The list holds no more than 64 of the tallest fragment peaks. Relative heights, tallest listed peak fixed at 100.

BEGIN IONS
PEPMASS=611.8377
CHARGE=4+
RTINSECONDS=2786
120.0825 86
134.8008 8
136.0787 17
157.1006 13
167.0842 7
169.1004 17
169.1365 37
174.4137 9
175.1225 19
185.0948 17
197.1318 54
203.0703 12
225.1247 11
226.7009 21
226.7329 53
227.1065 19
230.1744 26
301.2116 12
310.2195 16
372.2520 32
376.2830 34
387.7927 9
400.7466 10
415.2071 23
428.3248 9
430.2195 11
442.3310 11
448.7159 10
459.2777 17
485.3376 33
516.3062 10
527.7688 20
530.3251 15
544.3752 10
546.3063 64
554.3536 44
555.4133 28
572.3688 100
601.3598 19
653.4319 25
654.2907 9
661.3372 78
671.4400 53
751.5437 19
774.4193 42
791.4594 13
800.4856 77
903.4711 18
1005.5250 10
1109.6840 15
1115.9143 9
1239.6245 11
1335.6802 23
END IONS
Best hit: [TMT6plex]-AALSVEPVLPSFTEIDSGNLR (confidence 0.90)
PTMs: a TMT 6/10/11-plex tag on the N-terminus; Precursor error: +2.3 ppm; Share of listed intensity explained: 70%; Bonds covered: 13 of 20; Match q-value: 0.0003; Neutral mass: 2443.322 Da; Stretches of unproven order: P7-L9, P10-T13, G18-L20
Marked peaks: y1 +R 175.1225; y4 +GNL 459.2777; y5 +S 546.3063; y6 +D 661.3372; y7 +I 774.4193; y8 +E 903.4711; y12 1335.6802; b1 +[TMT6plex]-A 301.2116; b2 +A 372.2520; b3 +L 485.3376; b4 +S 572.3688; b5 +V 671.4400; b6 +E 800.4856; b9 +PVL 1109.6840; b4-H2O 554.3536; b5-H2O 653.4319; a4 544.3752; int(PS-CO) 157.1006; int(PS-H2O) 167.0842; int(PV-CO) 169.1365; int(PS) 185.0948; int(PV) 197.1318; int(DS) 203.0703; int(EP) 227.1065; int(PVL) 310.2195; imm(F) 120.0825; tag ion 230.1744

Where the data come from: Origin (species): Arabidopsis thaliana. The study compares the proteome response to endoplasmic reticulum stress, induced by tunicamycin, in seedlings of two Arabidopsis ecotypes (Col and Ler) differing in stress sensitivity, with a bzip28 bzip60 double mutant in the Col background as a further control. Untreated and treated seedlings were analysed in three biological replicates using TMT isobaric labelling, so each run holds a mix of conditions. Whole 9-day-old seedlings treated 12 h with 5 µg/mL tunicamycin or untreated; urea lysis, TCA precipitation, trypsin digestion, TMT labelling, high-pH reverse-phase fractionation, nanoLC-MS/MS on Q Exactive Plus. Recorded for this sample: material: whole seedlings. Digestion was done with trypsin. Fragmentation by HCD.